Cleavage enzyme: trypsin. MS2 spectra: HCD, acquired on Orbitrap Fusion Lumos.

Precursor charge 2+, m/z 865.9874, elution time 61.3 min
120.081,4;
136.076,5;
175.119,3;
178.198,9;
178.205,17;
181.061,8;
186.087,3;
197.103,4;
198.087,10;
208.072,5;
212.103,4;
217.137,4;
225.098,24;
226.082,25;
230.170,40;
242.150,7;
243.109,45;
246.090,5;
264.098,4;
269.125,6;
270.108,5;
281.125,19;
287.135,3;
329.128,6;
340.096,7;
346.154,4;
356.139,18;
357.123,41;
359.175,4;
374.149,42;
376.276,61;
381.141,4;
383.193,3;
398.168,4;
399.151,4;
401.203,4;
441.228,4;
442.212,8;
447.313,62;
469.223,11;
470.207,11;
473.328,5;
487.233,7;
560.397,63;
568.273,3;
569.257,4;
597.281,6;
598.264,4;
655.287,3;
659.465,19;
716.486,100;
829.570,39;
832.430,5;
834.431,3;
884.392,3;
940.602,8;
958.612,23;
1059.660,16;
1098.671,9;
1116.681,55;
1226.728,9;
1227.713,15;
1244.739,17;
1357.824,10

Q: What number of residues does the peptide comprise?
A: Length: 14 residues.

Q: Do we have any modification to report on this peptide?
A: Yes, modified as follows: a TMT 6/10/11-plex tag on K14.

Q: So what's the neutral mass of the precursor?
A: M = (m/z − 1.00728) × 2 = 1729.960 Da.

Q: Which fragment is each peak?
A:
* 186.087 = int QG
* 225.098 = b2-H2O
* 226.082 = b2-NH3
* 230.170 = whole tag
* 242.150 = int LQ
* 243.109 = b2
* 246.090 = int NM
* 269.125 = int QGT-H2O
* 287.135 = int QGT
* 346.154 = a3
* 356.139 = b3-H2O
* 357.123 = b3-NH3
* 359.175 = int NML
* 374.149 = b3
* 376.276 = y1
* 401.203 = int GTEI
* 447.313 = y2
* 469.223 = b4-H2O
* 470.207 = b4-NH3
* 487.233 = b4
* 560.397 = y3
* 597.281 = b5-H2O
* 598.264 = b5-NH3
* 655.287 = b6-NH3
* 659.465 = y4
* 716.486 = y5
* 829.570 = y6
* 884.392 = b8-H2O
* 940.602 = y7-H2O
* 958.612 = y7
* 1059.660 = y8
* 1098.671 = y9-H2O
* 1116.681 = y9
* 1226.728 = y10-H2O
* 1227.713 = y10-NH3
* 1244.739 = y10
* 1357.824 = y11

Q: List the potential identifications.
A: QNMLQGTEIGVLAK(tmt) [confident, 99%]

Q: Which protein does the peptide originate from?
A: GTP:AMP phosphotransferase AK3, mitochondrial (Ak3, Q9WTP7), residues 44 to 57.